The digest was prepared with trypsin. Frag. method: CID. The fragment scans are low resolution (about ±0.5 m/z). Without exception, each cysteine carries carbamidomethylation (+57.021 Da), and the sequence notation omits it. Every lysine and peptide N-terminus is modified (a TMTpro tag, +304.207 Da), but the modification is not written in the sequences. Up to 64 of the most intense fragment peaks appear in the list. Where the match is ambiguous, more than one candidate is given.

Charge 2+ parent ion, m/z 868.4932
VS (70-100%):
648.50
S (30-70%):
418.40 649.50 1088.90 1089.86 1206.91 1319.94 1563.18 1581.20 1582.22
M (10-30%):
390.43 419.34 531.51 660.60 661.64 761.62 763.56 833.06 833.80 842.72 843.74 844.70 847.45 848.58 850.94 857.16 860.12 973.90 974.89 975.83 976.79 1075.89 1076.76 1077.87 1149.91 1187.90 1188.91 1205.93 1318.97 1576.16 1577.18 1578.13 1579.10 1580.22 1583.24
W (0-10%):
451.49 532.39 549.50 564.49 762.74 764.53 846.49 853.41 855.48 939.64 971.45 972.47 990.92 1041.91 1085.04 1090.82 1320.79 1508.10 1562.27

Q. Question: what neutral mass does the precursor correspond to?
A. (m/z − 1.00728) × 2 = 1734.972 Da.

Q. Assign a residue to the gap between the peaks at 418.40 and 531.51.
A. Gap 113.11: leucine or isoleucine (L/I), residue mass 113.08.

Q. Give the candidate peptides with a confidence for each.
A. {"LLETVIDVSTADR": "99%"}

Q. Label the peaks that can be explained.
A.
mz,ion
390.43,a1+
418.40,b1+
419.34,b1+ isotope
531.51,b2+
549.50,y5+
648.50,y6+
649.50,y6+ isotope
660.60,b3+
661.64,b3+ isotope
761.62,b4+
762.74,b4+ isotope
763.56,y7+
764.53,y7+ isotope
842.72,b5-H2O+
843.74,b5-H2O+ isotope
973.90,b6+
974.89,b6+ isotope
975.83,y9+
1076.76,y10+
1088.90,b7+
1187.90,b8+
1205.93,y11+
1318.97,y12+

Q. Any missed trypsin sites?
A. No, none.

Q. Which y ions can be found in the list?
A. y5, y6, y7, y9, y10, y11 and y12.

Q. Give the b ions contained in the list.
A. b1, b2, b3, b4, b6, b7 and b8.